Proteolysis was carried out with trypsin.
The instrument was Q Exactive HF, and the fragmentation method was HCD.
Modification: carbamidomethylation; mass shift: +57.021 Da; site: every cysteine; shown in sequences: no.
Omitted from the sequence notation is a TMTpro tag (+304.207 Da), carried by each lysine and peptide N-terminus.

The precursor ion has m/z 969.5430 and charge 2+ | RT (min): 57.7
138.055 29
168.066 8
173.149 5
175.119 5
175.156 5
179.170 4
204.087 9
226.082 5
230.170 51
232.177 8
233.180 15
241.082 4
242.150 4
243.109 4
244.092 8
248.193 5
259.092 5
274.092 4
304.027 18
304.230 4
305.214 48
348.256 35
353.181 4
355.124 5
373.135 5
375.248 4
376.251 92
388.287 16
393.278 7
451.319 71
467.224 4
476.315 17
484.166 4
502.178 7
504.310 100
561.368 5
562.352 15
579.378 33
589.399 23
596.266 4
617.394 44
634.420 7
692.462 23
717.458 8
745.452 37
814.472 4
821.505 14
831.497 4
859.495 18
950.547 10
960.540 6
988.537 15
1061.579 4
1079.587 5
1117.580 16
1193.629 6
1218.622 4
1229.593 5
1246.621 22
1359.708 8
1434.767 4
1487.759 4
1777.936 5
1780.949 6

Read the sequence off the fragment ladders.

A precursor at m/z 969.5430 with charge 2+ means a neutral mass of 1937.071 Da.

y ladder, read from the C-terminal end, beginning with water plus a proton (19.018):
y1 451.319: +432.301 = K(+304.21)
y2 579.378: +128.059 = Q
y3 692.462: +113.084 = L/I
y4 821.505: +129.043 = E
y5 950.547: +129.042 = E
y6 1079.587: +129.040 = E
y7 1193.629: +114.042 = N
y9 1434.767: +241.138 = a gap, perhaps L/I + Q
How far from the last y ion to MH+? 503.31 = a gap, perhaps A + Q, after taking off the terminal +304.21

Beginning at a proton (1.007), read the b ions from the N-terminus:
b1 376.251: +375.244 = A with the terminal +304.21
b2 504.310: +128.059 = Q
b3 617.394: +113.084 = L/I
b4 745.452: +128.058 = Q
b5 859.495: +114.043 = N
b6 988.537: +129.042 = E
b7 1117.580: +129.043 = E
b8 1246.621: +129.041 = E
b9 1359.708: +113.087 = L/I
b10 1487.759: +128.051 = Q
Whole peptide (MH+, less water) minus the last b ion: 432.31 = K(+304.21)

The sequence assigned to this spectrum is AQLQNEEELQK, and its computed mass is 1937.072 Da. Caveat: nothing in these steps tells L from I.

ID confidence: 99%
Marked peaks: 504.310 -> b2, 376.251 -> b1, 451.319 -> y1, 305.214 -> whole tag, 617.394 -> b3, 745.452 -> b4, 348.256 -> a1, 579.378 -> y2, 692.462 -> y3, 589.399 -> a3, 1246.621 -> b8, 859.495 -> b5, 476.315 -> a2, 1117.580 -> b7, 988.537 -> b6, 562.352 -> y2-NH3, 821.505 -> y4, 950.547 -> y5, 1359.708 -> b9, 244.092 -> int. NE, 717.458 -> a4, 502.178 -> int. NEEE, 960.540 -> prec-H2O++, 1193.629 -> y7, 226.082 -> int. NE-H2O, 373.135 -> int. NEE, 561.368 -> y2-H2O, 355.124 -> int. NEE-H2O, 1079.587 -> y6, 259.092 -> int. EE, 1229.593 -> b8-NH3, 243.109 -> int. QN, 242.150 -> int. QL, 1434.767 -> y9, 1218.622 -> a8, 831.497 -> a5, 241.082 -> int. EE-H2O, 1487.759 -> b10, 1061.579 -> y6-H2O